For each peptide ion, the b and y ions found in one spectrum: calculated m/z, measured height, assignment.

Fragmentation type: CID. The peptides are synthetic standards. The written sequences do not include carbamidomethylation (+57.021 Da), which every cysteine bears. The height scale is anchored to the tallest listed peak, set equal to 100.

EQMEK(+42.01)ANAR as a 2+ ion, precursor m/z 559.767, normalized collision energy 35
175.12;6.0 [y1]
246.16;24.0 [y2]
258.11;10.0 [b2]
301.17;2.0 [y5²⁺]
360.20;45.0 [y3]
365.70;3.0 [y6²⁺]
389.15;3.0 [b3]
431.24;100.0 [y4]
437.19;3.0 [b7²⁺]
472.71;3.0 [b8²⁺]
495.25;5.0 [y8²⁺]
518.19;6.0 [b4]
601.34;34.0 [y5]
688.30;4.0 [b5]
730.38;21.0 [y6]
759.33;6.0 [b6]
861.42;20.0 [y7]
873.38;2.0 [b7]
944.41;3.0 [b8]
989.48;4.0 [y8]

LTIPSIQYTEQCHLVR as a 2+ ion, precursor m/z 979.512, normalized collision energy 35
387.27;1.0 [y3]
524.33;2.0 [y4]
684.36;4.0 [y5]
723.86;3.0 [y11²⁺]
767.38;2.0 [y12²⁺]
812.42;5.0 [y6]
815.90;100.0 [y13²⁺]
872.45;15.0 [y14²⁺]
916.51;3.0 [b8]
922.97;4.0 [y15²⁺]
941.46;4.0 [y7]
1042.51;8.0 [y8]
1205.57;10.0 [y9]
1333.63;12.0 [y10]
1446.72;2.0 [y11]
1630.80;7.0 [y13]
1684.84;1.0 [b14]
1783.90;2.0 [b15]

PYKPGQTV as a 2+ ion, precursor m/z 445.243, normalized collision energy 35
219.13;15.0 [y2]
261.12;48.0 [b2]
336.18;3.0 [b6²⁺]
347.19;2.0 [y3]
386.70;37.0 [b7²⁺]
389.22;33.0 [b3]
396.72;12.0 [y7²⁺]
404.21;2.0 [y4]
501.27;95.0 [y5]
543.29;3.0 [b5]
629.36;100.0 [y6]
671.35;23.0 [b6]
772.40;4.0 [b7]
792.43;56.0 [y7]

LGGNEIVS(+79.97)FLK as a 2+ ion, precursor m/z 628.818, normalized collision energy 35
228.13;8.0 [b3]
260.20;15.0 [y2]
337.17;3.0 [y5²⁺]
342.18;17.0 [b4]
407.27;19.0 [y3]
458.23;3.0 [y7²⁺]
471.22;30.0 [b5]
515.25;9.0 [y8²⁺]
543.77;17.0 [y9²⁺]
572.28;49.0 [y10²⁺]
574.26;100.0 [y4]
584.30;41.0 [b6]
673.33;46.0 [y5]
683.37;29.0 [b7]
786.42;51.0 [y6]
850.37;3.0 [b8]
915.46;14.0 [y7]
997.44;6.0 [b9]
1029.50;8.0 [y8]
1086.52;11.0 [y9]
1110.52;10.0 [b10]
1143.54;16.0 [y10]

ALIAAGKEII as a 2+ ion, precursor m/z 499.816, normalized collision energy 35
185.13;19.0 [b2]
245.19;22.0 [y2]
298.21;30.0 [b3]
369.25;48.0 [b4]
374.23;1.0 [y3]
377.73;4.0 [b8²⁺]
407.76;45.0 [y8²⁺]
434.27;32.0 [b9²⁺]
440.29;50.0 [b5]
464.30;3.0 [y9²⁺]
559.34;79.0 [y5]
625.40;3.0 [b7]
630.38;52.0 [y6]
701.42;63.0 [y7]
754.45;66.0 [b8]
814.50;29.0 [y8]
867.53;100.0 [b9]

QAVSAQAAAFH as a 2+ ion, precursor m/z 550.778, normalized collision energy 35
156.08;6.0 [y1]
200.10;12.0 [b2]
299.17;28.0 [b3]
303.15;32.0 [y2]
322.66;7.0 [y6²⁺]
358.18;4.0 [y7²⁺]
374.18;69.0 [y3]
386.20;6.0 [b4]
401.70;21.0 [y8²⁺]
445.22;68.0 [y4]
451.23;38.0 [y9²⁺]
457.24;9.0 [b5]
486.75;4.0 [y10²⁺]
516.26;95.0 [y5]
585.30;5.0 [b6]
644.32;78.0 [y6]
656.34;8.0 [b7]
715.35;41.0 [y7]
727.37;12.0 [b8]
798.41;6.0 [b9]
802.38;100.0 [y8]
901.45;45.0 [y9]
945.48;13.0 [b10]
972.49;2.0 [y10]

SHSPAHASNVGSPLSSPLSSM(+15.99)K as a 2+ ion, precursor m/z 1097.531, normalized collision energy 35
468.21;9.5 [y4]
480.22;4.8 [b5]
617.28;14.3 [b6]
678.35;38.1 [y6]
688.32;23.8 [b7]
758.86;4.8 [b16²⁺]
765.38;19.0 [y7]
775.35;9.5 [b8]
852.41;28.6 [y8]
857.93;9.5 [y17²⁺]
889.39;23.8 [b9]
941.97;100.0 [y19²⁺]
965.50;4.8 [y9]
985.49;81.0 [y20²⁺]
988.46;57.1 [b10]
1024.48;19.0 [b21²⁺]
1045.48;19.0 [b11]
1054.02;4.8 [y21²⁺]
1062.55;66.7 [y10]
1132.51;28.6 [b12]
1149.58;19.0 [y11]
1206.60;66.7 [y12]
1305.67;14.3 [y13]
1342.65;28.6 [b14]
1419.71;9.5 [y14]
1429.68;14.3 [b15]
1506.75;28.6 [y15]
1516.71;33.3 [b16]
1577.78;19.0 [y16]
1714.84;9.5 [y17]
1726.85;14.3 [b18]
1882.93;19.0 [y19]